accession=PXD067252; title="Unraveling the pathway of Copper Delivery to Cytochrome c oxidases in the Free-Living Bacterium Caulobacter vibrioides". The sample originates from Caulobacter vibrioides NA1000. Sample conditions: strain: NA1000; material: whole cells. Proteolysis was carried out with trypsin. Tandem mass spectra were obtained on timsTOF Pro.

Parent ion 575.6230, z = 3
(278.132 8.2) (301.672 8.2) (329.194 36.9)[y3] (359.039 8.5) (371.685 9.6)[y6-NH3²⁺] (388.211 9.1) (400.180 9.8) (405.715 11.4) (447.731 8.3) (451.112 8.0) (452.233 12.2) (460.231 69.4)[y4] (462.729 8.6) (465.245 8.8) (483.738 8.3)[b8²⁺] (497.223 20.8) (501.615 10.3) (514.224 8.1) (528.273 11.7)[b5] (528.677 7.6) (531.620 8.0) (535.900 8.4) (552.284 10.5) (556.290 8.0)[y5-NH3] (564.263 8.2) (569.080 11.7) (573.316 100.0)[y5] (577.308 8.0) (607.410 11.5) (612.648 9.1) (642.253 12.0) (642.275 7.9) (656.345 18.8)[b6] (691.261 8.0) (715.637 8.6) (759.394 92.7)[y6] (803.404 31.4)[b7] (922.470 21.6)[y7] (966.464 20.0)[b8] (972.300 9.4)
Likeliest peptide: GKENVQFYWIMPGR
Assignment confidence: 0.99
PTMs: none
Calculated mass: 1723.8504 Da
Error: -1.9 ppm
Share of listed intensity explained: 61%
Cleavages seen: 7 of 13
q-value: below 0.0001
Source protein: HATPase superfamily protein (CCNA_01083, A0A0H3C7A1)
Position in protein: 345-358
Taxon: Caulobacter vibrioides
Order taken from the database: G1-V5, P12-R14